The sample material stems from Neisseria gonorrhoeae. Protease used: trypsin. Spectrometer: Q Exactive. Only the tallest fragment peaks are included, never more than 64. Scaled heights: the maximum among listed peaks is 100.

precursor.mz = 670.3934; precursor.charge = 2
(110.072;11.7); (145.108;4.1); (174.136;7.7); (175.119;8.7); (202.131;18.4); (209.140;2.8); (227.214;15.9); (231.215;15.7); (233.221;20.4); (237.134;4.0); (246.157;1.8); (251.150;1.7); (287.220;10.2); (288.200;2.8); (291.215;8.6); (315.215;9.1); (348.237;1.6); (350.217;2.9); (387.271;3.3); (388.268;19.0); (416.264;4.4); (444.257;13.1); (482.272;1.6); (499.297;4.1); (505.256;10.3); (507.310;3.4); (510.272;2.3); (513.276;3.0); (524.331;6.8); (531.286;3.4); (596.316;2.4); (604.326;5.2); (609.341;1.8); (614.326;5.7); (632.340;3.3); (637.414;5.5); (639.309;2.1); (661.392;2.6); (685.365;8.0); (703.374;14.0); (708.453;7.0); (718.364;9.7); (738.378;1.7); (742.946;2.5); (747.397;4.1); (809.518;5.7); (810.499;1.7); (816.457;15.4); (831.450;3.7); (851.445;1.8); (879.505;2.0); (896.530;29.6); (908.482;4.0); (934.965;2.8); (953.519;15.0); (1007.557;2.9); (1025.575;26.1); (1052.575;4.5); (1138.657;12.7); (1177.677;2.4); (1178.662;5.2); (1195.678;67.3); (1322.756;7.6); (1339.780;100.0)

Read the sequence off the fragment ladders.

With a charge of 2+, the precursor at m/z 670.3934 amounts to 1338.772 Da as a neutral molecule.

Beginning at water plus a proton (19.018), read the y ions from the C-terminus:
y1 175.119: +156.101 = R
y2 288.200: +113.081 = L/I
y3 387.271: +99.071 = V
y4 524.331: +137.060 = H
y5 637.414: +113.083 = L/I
y6 708.453: +71.039 = A
y8 896.530: +188.077 = a gap that could be G + M, or S + T
y9 1025.575: +129.045 = E
y10 1138.657: +113.082 = L/I
The gap from the last y ion to the whole peptide (MH+) is 201.12, which corresponds to G with the terminal +144.10

b ions in order from the N-terminus, measured from a proton (1.007):
b1 202.131: +201.124 = G with the terminal +144.10
b2 315.215: +113.084 = L/I
b3 444.257: +129.042 = E
b4 531.286: +87.029 = S
b5 632.340: +101.054 = T
b6 703.374: +71.034 = A
b7 816.457: +113.083 = L/I
b8 953.519: +137.062 = H
b9 1052.575: +99.056 = V
From the final b ion to the whole peptide (MH+ minus water): 269.19 = a gap that could be L/I + R

For the matched peptide, [iTRAQ4plex]-GIESTALHVLR, the calculated mass is 1338.774 Da. Telling L from I takes more than these masses.

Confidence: very high
Ion assignments:
- immonium H, 110.072
- cleaved tag, 145.108
- a1, 174.136
- y1, 175.119
- b1, 202.131
- internal HV-CO, 209.140
- internal HV, 237.134
- internal LH, 251.150
- a2, 287.220
- y2, 288.200
- b2, 315.215
- internal LHV, 350.217
- y3, 387.271
- a3, 416.264
- b3, 444.257
- b4-H2O, 513.276
- y4, 524.331
- b4, 531.286
- b5-H2O, 614.326
- b5, 632.340
- y5, 637.414
- parent-H2O++, 661.392
- b6-H2O, 685.365
- b6, 703.374
- y6, 708.453
- b7, 816.457
- y8-NH3, 879.505
- y8, 896.530
- b8, 953.519
- y9-H2O, 1007.557
- y9, 1025.575
- b9, 1052.575
- y10, 1138.657
- parent, 1339.780